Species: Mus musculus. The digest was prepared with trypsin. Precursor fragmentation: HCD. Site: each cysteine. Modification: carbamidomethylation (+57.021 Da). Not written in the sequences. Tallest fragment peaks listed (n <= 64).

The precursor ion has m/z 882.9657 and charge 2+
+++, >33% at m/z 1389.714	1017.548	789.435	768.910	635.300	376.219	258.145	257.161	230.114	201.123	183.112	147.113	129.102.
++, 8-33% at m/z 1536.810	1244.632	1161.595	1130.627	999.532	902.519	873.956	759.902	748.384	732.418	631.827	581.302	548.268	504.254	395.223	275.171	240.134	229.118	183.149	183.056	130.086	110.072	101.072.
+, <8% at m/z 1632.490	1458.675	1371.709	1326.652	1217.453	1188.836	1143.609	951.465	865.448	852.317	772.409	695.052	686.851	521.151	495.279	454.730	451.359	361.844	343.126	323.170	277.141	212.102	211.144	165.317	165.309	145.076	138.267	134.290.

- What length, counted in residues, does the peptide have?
  A total of 16 residues.

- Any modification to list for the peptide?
  Modifications to report: none.

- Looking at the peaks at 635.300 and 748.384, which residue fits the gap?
  The gap equals 113.084 and corresponds to leucine or isoleucine (L/I), which has a residue mass of 113.084.

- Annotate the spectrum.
  m/z 147.11: y1
m/z 275.17: y2
m/z 376.22: y3
m/z 548.27: y5
m/z 635.30: y6
m/z 748.38: y7
m/z 1536.81: y14
m/z 768.91: y14^2
m/z 229.12: b2
m/z 732.42: b6
m/z 902.52: b8
m/z 1017.55: b9
m/z 1130.63: b10
m/z 1389.71: b13
m/z 129.10: y1-H2O
m/z 130.09: y1-NH3
m/z 257.16: y2-H2O
m/z 258.15: y2-NH3
m/z 759.90: y14-H2O^2
m/z 999.53: b9-H2O
m/z 1371.71: b13-H2O
m/z 686.85: b13-NH3^2
m/z 201.12: a2
m/z 873.96: precursor-H2O^2
m/z 183.15: internal PI-CO
m/z 211.14: internal PI
m/z 212.10: internal TQ-H2O
m/z 230.11: internal TQ
m/z 101.07: immonium Q
m/z 110.07: immonium H

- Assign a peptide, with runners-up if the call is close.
  EVPIHRVADISGDTQK
Assignment confidence: almost certain

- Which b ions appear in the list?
  b2, b6, b8, b9, b10 and b13.

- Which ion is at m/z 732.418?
  Ion b6 is the peak at m/z 732.418: the first 6 residues (EVPIHR), charge 1+.